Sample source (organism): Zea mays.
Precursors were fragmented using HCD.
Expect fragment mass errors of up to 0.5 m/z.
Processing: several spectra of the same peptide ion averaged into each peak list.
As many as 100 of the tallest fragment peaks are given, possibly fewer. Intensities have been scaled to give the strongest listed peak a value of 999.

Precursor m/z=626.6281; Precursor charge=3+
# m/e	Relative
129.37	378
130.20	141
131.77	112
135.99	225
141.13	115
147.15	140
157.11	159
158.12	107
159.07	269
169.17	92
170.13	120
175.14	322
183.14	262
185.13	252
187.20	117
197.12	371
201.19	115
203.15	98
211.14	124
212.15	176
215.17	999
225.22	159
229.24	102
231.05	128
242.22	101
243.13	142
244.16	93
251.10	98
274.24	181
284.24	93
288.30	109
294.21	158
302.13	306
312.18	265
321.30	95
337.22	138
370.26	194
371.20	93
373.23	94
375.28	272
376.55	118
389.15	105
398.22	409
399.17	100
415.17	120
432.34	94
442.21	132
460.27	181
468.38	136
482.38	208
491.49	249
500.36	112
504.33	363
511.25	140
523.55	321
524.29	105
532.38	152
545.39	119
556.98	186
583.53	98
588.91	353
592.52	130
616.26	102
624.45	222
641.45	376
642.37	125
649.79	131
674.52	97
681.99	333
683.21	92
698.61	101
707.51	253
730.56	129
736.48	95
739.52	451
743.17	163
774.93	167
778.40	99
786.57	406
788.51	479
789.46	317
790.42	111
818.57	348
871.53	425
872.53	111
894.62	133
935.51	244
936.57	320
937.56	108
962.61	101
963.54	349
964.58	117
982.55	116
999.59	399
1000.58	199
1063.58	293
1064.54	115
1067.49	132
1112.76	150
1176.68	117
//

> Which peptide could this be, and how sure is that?
EISADDALQM(ox)FHESIR (99%)

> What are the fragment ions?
[(175.14, "y(1)"), (288.30, "y(2)"), (375.28, "y(3)"), (504.33, "y(4)"), (641.45, "y(5)"), (788.51, "y(6)"), (935.51, "y(7)"), (1063.58, "y(8)"), (532.38, "y(8)++"), (1176.68, "y(9)"), (588.91, "y(9)++"), (681.99, "y(11)++"), (739.52, "y(12)++"), (774.93, "y(13)++"), (818.57, "y(14)++"), (243.13, "b(2)"), (225.22, "b(2)-H2O"), (312.18, "b(3)-H2O"), (215.17, "a(2)"), (302.13, "a(3)"), (373.23, "a(4)"), (624.45, "y(10)++ or y(5)-NH3"), (642.37, "y(5) isotope"), (789.46, "y(6) isotope"), (1064.54, "y(8) isotope")]

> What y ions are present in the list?
y1, y2, y3, y4, y5, y6, y7, y8, y9, y11, y12, y13 and y14.

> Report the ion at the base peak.
m/z 215.17 is assigned as a(2), that is, the first 2 residues (EI), charge 1+, minus CO.

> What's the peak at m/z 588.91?
Peak m/z 588.91 -> y(9)++: the last 9 residues (LQMFHESIR), charge 2+.